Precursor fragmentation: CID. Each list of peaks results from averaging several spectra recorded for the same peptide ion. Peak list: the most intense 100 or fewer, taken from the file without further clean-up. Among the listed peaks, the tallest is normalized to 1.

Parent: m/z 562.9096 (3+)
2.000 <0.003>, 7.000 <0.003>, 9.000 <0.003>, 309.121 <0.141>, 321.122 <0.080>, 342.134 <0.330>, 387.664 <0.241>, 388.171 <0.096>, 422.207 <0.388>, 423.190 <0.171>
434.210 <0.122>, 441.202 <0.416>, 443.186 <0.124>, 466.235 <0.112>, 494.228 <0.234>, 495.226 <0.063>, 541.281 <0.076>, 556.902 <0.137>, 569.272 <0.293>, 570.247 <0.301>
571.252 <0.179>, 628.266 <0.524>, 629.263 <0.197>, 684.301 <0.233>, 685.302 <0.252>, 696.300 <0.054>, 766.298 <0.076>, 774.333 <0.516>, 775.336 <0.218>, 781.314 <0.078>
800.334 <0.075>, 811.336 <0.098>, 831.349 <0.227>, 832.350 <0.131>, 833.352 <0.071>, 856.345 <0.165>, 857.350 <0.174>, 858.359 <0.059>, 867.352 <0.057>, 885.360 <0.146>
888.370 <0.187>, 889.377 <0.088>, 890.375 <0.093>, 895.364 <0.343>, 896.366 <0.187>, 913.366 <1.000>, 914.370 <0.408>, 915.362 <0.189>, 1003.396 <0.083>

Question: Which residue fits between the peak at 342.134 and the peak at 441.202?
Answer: The spacing of 99.068 matches valine (V), whose residue mass is 99.068.

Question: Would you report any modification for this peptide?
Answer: No modifications to list.

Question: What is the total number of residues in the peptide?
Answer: The peptide is 16 residues long.

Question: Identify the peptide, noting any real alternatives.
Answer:
1. GHNIFDDGGFGEVHAD (0.99)

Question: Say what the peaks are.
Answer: 913.37: b_9+, 774.33: y_7+, 441.20: y_4+, 914.37: b_9+ 13C, 422.21: b_4+, 895.36: b_9-H2O+, 342.13: y_3+, 570.25: y_5+, 569.27: b_5+, 387.66: y_7++, 684.30: b_6+, 831.35: y_8+, 775.34: y_7+ 13C, 915.36: b_9+ 13C2, 888.37: y_9+, 896.37: b_9-H2O+ 13C, 571.25: y_5+ 13C, 857.35: b_8+ 13C, 423.19: y_4-H2O+, 856.35: b_8+, 885.36: a_9+, 309.12: b_3+, 556.90: precursor-H2O+++, 832.35: y_8+ 13C, 388.17: y_7++ 13C, 890.38: y_9+ 13C2, 889.38: y_9+ 13C, 1003.40: y_10+, 781.31: b_7-H2O+, 541.28: a_5+, 833.35: y_8+ 13C2, 858.36: b_8+ 13C2